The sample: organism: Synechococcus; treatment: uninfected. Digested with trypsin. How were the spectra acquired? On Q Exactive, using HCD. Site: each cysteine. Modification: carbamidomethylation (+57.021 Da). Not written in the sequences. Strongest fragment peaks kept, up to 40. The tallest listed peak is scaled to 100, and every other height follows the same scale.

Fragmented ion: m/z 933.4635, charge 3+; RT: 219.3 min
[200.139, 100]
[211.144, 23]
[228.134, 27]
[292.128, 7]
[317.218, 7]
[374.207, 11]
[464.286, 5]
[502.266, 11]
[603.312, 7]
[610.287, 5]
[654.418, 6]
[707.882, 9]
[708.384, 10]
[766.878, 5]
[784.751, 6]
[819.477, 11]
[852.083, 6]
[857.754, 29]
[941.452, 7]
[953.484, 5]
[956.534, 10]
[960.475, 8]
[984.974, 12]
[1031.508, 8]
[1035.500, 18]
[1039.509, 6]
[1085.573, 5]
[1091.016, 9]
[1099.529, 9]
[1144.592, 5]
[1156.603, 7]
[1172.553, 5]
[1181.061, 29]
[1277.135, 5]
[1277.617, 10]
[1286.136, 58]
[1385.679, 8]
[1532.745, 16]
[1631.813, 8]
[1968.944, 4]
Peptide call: none found